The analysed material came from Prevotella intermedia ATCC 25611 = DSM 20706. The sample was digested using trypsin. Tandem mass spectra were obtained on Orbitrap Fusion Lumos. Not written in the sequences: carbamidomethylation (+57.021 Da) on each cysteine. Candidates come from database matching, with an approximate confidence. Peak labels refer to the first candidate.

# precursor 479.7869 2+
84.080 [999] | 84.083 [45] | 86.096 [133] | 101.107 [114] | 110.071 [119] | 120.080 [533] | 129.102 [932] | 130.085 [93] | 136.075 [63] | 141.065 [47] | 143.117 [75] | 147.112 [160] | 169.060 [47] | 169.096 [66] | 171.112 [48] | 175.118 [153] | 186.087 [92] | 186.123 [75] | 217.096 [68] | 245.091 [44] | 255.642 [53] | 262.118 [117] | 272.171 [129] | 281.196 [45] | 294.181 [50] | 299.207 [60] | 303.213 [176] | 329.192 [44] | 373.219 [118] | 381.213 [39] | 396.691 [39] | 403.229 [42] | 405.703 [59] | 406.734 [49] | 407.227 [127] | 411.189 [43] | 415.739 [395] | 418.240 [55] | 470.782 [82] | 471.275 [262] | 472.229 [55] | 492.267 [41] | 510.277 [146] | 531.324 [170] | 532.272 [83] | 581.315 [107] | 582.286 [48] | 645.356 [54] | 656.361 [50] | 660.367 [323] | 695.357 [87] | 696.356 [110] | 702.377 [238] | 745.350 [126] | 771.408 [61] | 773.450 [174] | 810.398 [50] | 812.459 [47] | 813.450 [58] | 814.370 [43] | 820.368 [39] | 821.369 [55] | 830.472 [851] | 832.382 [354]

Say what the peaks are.
ion	m/z
y1	147.112
y2	303.213
y3	418.240
y4	531.324
y5	660.367
y6	773.450
y7	830.472
y7^2	415.739
b2	186.123
b3	299.207
b6	656.361
b7	812.459
b7^2	406.734
y1-18	129.102
y1-17	130.085
y7-17	813.450
y7-17^2	407.227
b2-17	169.096
b3-18	281.196
a1	101.107
precursor-18^2	470.782
precursor-17^2	471.275
imm K-17	84.080
imm L/I	86.096

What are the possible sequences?
  KGIEIDRK (very strong)
Probable second peptide in the scan: KSYSNSFK, 2+, precursor 480.74. Ions: y2 294.181, y3 381.213, y5 582.286, y6 745.350, b7 814.370, y7 832.382